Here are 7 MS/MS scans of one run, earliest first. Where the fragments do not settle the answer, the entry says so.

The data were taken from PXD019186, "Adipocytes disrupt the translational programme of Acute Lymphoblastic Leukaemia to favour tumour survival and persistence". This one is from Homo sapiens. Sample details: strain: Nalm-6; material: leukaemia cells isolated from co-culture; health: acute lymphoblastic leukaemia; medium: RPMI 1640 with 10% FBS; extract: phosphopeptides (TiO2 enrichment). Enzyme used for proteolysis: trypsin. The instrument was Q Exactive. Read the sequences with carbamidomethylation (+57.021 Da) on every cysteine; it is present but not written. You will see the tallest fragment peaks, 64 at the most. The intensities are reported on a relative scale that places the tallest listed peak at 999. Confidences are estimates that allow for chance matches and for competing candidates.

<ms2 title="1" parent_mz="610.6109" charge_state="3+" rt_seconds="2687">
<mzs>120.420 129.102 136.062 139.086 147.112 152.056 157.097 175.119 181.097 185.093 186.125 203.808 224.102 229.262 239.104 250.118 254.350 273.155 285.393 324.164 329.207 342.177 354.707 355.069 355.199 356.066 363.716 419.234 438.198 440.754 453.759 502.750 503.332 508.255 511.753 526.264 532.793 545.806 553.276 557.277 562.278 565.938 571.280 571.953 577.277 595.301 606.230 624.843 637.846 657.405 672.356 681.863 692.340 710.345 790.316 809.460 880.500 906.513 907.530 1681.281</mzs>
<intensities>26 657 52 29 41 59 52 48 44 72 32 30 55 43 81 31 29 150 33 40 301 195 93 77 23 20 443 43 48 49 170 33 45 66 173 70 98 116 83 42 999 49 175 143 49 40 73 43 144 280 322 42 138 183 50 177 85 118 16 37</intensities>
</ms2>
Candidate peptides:
  SGKS[+79.9663]PSPSPTS[+79.9663]PGSLRK [80%]
  SGKSPS[+79.9663]PSPTS[+79.9663]PGSLRK [10%]
Same sequence; the site is what is uncertain.
Interpreted peaks, assuming the first:
mz,ion
129.10,y1-H2O
363.72,y7-H3PO4++
329.21,y6++
657.41,y6
342.18,b4-H3PO4
710.35,b8-H3PO4
511.75,y9++
273.16,b3
606.23,b6-H2O
526.26,b6-H3PO4
790.32,b8-H2O
503.33,y4
147.11,y1
502.75,y9-H2O++
355.20,internal PGSL

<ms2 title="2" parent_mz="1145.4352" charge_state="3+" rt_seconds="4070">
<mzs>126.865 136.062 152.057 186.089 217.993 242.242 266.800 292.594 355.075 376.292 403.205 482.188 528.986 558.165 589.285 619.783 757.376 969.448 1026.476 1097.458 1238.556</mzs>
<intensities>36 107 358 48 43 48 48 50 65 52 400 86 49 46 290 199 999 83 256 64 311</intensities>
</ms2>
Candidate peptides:
  GQPGPNHEEDADS[+79.9663]YENM[+15.9949]DNPDGPDPAWGGGGR [40%]
  GQPGPNHEEDADSY[+79.9663]ENM[+15.9949]DNPDGPDPAWGGGGR [15%]
Same sequence; the site is what is uncertain.
Interpreted peaks, assuming the first:
mz,ion
757.38,y8
403.21,y5
1238.56,y13
589.29,y6
1026.48,y11
619.78,y13++
482.19,internal PDGPD
969.45,y10
186.09,b2

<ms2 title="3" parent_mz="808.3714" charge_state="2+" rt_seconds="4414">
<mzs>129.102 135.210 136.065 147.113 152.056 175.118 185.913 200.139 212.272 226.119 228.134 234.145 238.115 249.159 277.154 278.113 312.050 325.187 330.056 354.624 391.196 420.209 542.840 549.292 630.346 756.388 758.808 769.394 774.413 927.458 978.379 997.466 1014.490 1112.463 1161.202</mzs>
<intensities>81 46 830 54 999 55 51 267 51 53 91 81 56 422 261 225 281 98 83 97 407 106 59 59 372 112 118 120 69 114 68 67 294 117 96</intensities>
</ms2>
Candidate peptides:
  IYNISGNGS[+79.9663]PLADSK [85%]
  IYNIS[+79.9663]GNGSPLADSK [10%]
Same sequence; the site is what is uncertain.
Theoretical neutral mass: 1614.7291 Da
Mass error: -0.5 ppm
Interpreted peaks, assuming the first:
mz,ion
249.16,a2
391.20,b3
630.35,y6
1014.49,y11-H3PO4
277.15,b2
1112.46,y11
927.46,y10-H3PO4
756.39,y8-H3PO4
420.21,y4
234.15,y2
129.10,y1-H2O
147.11,y1

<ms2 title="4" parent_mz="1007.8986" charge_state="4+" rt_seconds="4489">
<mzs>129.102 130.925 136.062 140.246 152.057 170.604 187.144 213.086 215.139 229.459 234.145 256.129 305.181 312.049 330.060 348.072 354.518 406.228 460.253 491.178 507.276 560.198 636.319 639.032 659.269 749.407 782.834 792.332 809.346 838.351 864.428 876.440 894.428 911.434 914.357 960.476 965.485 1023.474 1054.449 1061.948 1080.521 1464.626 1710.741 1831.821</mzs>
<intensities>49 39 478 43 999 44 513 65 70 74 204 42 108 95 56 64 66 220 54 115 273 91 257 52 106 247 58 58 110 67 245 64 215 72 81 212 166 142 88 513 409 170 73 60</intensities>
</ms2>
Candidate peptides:
  TINNQHSVES[+79.9663]QDNDQPDYDSVAS[+79.9663]DEDTDLETTASK [40%]
  TINNQHSVESQDNDQPDYDS[+79.9663]VAS[+79.9663]DEDTDLETTASK [20%]
  TINNQHSVESQDNDQPDY[+79.9663]DSVAS[+79.9663]DEDTDLETTASK [15%]
  TINNQHSVES[+79.9663]QDNDQPDYDS[+79.9663]VASDEDTDLETTASK [5%]
Same sequence; the site is what is uncertain.
Interpreted peaks, assuming the first:
mz,ion
187.14,a2
1080.52,y10
507.28,y5
636.32,y6
749.41,y7
864.43,y8
406.23,y4
894.43,b8
234.15,y2
1464.63,y14-H3PO4
965.49,y9
1023.47,b9
491.18,internal PDYD
305.18,y3
215.14,b2
213.09,internal PD
876.44,b8-H2O
782.83,b14-H3PO4++
129.10,y1-H2O

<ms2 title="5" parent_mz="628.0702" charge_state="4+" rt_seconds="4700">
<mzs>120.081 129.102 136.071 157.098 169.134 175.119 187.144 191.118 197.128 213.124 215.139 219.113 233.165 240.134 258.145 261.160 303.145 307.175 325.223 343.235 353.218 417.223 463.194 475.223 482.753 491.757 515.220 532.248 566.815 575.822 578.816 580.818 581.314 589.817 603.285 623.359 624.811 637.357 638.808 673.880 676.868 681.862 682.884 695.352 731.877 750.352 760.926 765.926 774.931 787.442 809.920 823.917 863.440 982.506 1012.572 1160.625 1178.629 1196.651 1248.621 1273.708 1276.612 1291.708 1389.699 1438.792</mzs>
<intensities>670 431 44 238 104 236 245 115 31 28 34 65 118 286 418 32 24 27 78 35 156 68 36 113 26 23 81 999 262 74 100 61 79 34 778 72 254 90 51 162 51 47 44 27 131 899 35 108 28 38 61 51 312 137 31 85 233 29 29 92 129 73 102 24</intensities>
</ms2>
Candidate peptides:
  GVTIPYRPKPSSS[+79.9663]PVIFAGGQDR [50%]
  GVTIPYRPKPS[+79.9663]SSPVIFAGGQDR [20%]
  GVTIPYRPKPSS[+79.9663]SPVIFAGGQDR [15%]
Same sequence; the site is what is uncertain.
Interpreted peaks, assuming the first:
mz,ion
532.25,y5
750.35,y7
603.29,y6
120.08,imm. F
129.10,a2
258.15,b3
863.44,y8
240.13,b3-H2O
187.14,internal TI-CO
157.10,b2
175.12,y1
353.22,b4-H2O
233.17,internal IF-CO
191.12,internal FA-CO
475.22,y4
169.13,internal PV-CO
515.22,y5-NH3
417.22,internal PYR
219.11,internal FA
676.87,b13-H3PO4++
823.92,b15++
787.44,b7
215.14,internal TI
261.16,internal IF
197.13,internal PV
774.93,b15-H3PO4++

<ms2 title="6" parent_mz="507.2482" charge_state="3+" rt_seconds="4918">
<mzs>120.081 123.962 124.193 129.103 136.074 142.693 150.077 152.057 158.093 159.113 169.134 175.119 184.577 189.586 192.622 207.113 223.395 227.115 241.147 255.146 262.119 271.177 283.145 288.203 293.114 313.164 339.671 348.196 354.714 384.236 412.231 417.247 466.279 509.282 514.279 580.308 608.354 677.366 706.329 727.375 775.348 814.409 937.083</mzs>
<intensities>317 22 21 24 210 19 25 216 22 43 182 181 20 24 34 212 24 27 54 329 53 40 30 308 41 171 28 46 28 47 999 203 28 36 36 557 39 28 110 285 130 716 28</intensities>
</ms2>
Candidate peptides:
  SRS[+79.9663]VPVSFYEIR [90%]
  S[+79.9663]RSVPVSFYEIR [10%]
Same sequence; the site is what is uncertain.
Theoretical neutral mass: 1518.7232 Da
Mass error: -0.3 ppm
Interpreted peaks, assuming the first:
mz,ion
412.23,b4-H3PO4
814.41,y6
580.31,y4
255.15,b5-H3PO4++
120.08,imm. F
288.20,y2
727.38,y5
136.07,imm. Y
417.25,y3
175.12,y1
313.16,b3-H3PO4
775.35,b7-H2O
706.33,b6
348.20,b7-H3PO4++
293.11,internal YE
271.18,y2-NH3
608.35,b6-H3PO4
509.28,b5-H3PO4
227.12,b2-NH3
158.09,y1-NH3

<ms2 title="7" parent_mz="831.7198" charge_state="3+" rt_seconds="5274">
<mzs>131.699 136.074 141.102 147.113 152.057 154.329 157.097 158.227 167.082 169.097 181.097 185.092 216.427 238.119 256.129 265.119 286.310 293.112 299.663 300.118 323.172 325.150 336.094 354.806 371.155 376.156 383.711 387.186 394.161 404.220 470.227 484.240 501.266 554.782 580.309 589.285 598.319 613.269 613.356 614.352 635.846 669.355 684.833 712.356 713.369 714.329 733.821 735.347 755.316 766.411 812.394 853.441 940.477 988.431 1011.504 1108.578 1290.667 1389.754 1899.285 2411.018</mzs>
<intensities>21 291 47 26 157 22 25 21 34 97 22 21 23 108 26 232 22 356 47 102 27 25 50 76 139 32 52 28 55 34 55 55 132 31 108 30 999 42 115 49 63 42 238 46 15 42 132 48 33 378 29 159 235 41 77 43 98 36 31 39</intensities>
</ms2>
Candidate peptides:
  YETPSDAIEVIS[+79.9663]PASSPAPPQEK [98%]
Theoretical neutral mass: 2492.1360 Da
Mass error: +0.6 ppm
Interpreted peaks:
mz,ion
598.32,y5
766.41,y7
293.11,b2
136.07,imm. Y
940.48,y9
265.12,a2
853.44,y8
371.16,internal PSDA
501.27,y4
580.31,y5-H2O
238.12,internal PAS-H2O
300.12,internal PSD
1290.67,y13-H3PO4
169.10,internal PA
1011.50,y10
394.16,b3
484.24,y4-NH3
383.71,y7++
336.09,internal S[+79.9663]PA
735.35,y14-H2O++
299.66,y5++
141.10,internal PA-CO
1108.58,y11
669.36,y6
988.43,b9-H2O
1389.75,y14-H3PO4
167.08,internal PS-H2O
404.22,y3
376.16,b3-H2O
554.78,y11++
387.19,y3-NH3
323.17,internal PPQ
256.13,internal PAS
147.11,y1
157.10,internal PS-CO
185.09,internal PS